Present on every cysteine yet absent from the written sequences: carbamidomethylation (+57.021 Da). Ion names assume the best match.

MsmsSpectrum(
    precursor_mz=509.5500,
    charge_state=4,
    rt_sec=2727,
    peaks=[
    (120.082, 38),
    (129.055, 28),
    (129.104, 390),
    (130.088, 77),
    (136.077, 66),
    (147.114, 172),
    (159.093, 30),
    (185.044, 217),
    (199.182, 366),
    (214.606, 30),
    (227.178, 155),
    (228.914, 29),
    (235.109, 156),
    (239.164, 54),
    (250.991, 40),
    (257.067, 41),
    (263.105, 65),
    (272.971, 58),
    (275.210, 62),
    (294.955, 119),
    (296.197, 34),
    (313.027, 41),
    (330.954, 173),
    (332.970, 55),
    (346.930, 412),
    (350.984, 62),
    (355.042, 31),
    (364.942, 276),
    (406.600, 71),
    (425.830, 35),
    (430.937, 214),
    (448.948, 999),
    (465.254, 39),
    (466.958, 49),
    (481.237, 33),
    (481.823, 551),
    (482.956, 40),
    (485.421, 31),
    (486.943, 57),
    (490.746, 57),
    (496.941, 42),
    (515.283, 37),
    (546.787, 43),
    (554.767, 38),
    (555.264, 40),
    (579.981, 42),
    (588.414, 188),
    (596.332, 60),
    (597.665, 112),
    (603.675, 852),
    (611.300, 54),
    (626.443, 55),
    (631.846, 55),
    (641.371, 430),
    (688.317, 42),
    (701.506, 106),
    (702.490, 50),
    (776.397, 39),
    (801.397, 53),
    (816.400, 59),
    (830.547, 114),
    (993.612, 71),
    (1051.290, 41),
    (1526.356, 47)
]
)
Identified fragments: 147.114 -> y1, 275.210 -> y2, 588.414 -> y5, 830.547 -> y7, 993.612 -> y8, 603.675 -> y15+++, 641.371 -> y16+++, 227.178 -> b2, 129.104 -> y1-H2O, 130.088 -> y1-NH3, 199.182 -> a2, 136.077 -> Y immonium
Sequence: ILAMRAEEKYEISLLKK
Confidence: firm
Alternative assignments: none
Mods: none; Chemical formula: C92H159N23O26S; Precursor mass error: +7.9 ppm; Intensity explained: 36%; Bond coverage: 7 of 16; Protein: Translin-associated factor X-interacting protein 1 (TSNAXIP1, Q2TAA8); Species: Homo sapiens; Observed mass: 2034.171 Da; Residues the ladder does not order: A3-K9, E11-I12, S13-L15

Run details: Derived from Homo sapiens. Protease used: trypsin. The fragmentation method was HCD.